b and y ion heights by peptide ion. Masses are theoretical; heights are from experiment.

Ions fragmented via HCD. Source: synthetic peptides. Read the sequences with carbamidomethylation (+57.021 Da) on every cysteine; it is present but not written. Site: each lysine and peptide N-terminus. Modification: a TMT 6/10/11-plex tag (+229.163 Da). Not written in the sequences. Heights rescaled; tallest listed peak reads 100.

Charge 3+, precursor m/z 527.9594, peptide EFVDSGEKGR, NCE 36
175.119: 18 (y1)
232.140: 1 (y2)
295.203: 9 (y3^2)
359.213: 8 (b1)
388.235: 2 (y5^2)
431.751: 100 (y6^2)
489.264: 2 (y7^2)
506.281: 15 (b2)
538.799: 2 (y8^2)
605.350: 7 (b3)
612.333: 11 (y9^2)
675.869: 5 (b8^2)
704.380: 11 (b9^2)
720.377: 49 (b4)
807.409: 2 (b5)
862.494: 1 (y6)
864.430: 3 (b6)
977.521: 2 (y7)
993.473: 3 (b7)

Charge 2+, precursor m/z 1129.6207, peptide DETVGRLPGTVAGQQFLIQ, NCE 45
147.076: 22 (y1)
260.160: 6 (y2)
345.197: 100 (b1)
474.240: 59 (b2)
575.287: 62 (b3)
628.346: 39 (b10^2)
674.356: 42 (b4)
677.880: 27 (b11^2)
713.399: 20 (b12^2)
731.377: 24 (b5)
741.909: 43 (b13^2)
805.939: 77 (b14^2)
869.968: 48 (b15^2)
887.478: 32 (b6)
943.502: 6 (b16^2)
1000.562: 9 (b7)
1255.684: 7 (b10)
1482.811: 11 (b13)
1610.870: 8 (b14)

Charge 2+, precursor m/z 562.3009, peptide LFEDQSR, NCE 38
175.119: 38 (y1)
262.151: 7 (y2)
343.254: 34 (b1)
390.210: 100 (y3)
490.323: 23 (b2)
505.237: 18 (y4)
619.365: 26 (b3)
634.279: 7 (y5)
734.392: 74 (b4)
781.348: 26 (y6)
862.451: 13 (b5)

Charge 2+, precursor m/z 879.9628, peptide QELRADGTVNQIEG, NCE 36
205.082: 3 (y2)
318.166: 2 (y3)
358.229: 8 (b1)
487.271: 14 (b2)
550.799: 7 (b8^2)
600.333: 8 (b9^2)
657.354: 50 (b10^2)
721.383: 100 (b11^2)
756.457: 4 (b4)
777.925: 18 (b12^2)
842.447: 14 (b13^2)
942.521: 21 (b6)
1100.590: 3 (b8)
1199.658: 4 (b9)
1272.654: 2 (y12)
1313.701: 12 (b10)
1401.697: 3 (y13)
1441.760: 5 (b11)

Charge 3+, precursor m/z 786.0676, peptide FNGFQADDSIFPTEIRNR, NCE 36
175.119: 36 (y1)
279.677: 36 (y4^2)
289.162: 14 (y2)
377.239: 23 (b1)
443.249: 59 (y7^2)
491.282: 23 (b2)
516.783: 41 (y8^2)
548.303: 45 (b3)
558.347: 14 (y4)
573.325: 9 (y9^2)
616.841: 100 (y10^2)
674.354: 55 (y11^2)
687.390: 5 (y5)
695.371: 64 (b4)
788.437: 9 (y6)
823.430: 59 (b5)
885.490: 73 (y7)
894.467: 23 (b6)
933.461: 9 (y16^2)
1009.494: 45 (b7)
1032.558: 32 (y8)
1034.521: 9 (b16^2)
1091.542: 23 (b17^2)
1124.521: 68 (b8)
1145.643: 5 (y9)
1211.553: 64 (b9)
1232.675: 14 (y10)
1324.637: 23 (b10)
1347.702: 5 (y11)
1471.706: 5 (b11)

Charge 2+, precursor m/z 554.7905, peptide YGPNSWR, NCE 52
175.119: 100 (y1)
361.198: 16 (y2)
393.234: 52 (b1)
448.230: 7 (y3)
450.255: 94 (b2)
547.308: 2 (b3)
562.273: 2 (y4)
659.326: 3 (y5)
661.351: 22 (b4)
716.347: 6 (y6)
748.383: 2 (b5)

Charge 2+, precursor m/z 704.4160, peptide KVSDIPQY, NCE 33
310.140: 5 (y2)
407.193: 40 (y3)
444.781: 100 (b4^2)
501.323: 33 (b5^2)
520.277: 2 (y4)
549.850: 17 (b6^2)
587.428: 5 (b1)
613.879: 26 (b7^2)
686.497: 2 (b2)
773.529: 1 (b3)
888.555: 55 (b4)
1001.640: 24 (b5)

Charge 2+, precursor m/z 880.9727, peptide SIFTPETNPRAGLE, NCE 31
148.060: 4 (y1)
261.145: 4 (y2)
317.202: 85 (b1)
389.203: 3 (y4)
430.286: 88 (b2)
545.304: 2 (y5)
577.355: 72 (b3)
642.357: 31 (y6)
678.402: 89 (b4)
686.875: 31 (b10^2)
722.393: 5 (b11^2)
750.904: 7 (b12^2)
756.400: 8 (y7)
807.446: 100 (b13^2)
857.448: 33 (y8)
904.498: 20 (b6)
986.490: 3 (y9)
1005.545: 5 (b7)
1083.543: 54 (y10)
1119.588: 15 (b8)
1184.591: 18 (y11)
1331.659: 15 (y12)
1444.743: 4 (y13)

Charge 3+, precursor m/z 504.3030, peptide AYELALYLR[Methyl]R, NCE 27
175.119: 98 (y1)
229.664: 7 (y3^2)
301.207: 5 (b1)
311.195: 16 (y4^2)
367.737: 23 (y5^2)
403.256: 13 (y6^2)
458.320: 18 (y3)
459.798: 88 (y7^2)
464.271: 16 (b2)
593.313: 100 (b3)
605.851: 8 (y9^2)
621.383: 29 (y4)
668.895: 97 (b9^2)
706.397: 55 (b4)
734.467: 8 (y5)
777.434: 73 (b5)
890.518: 25 (b6)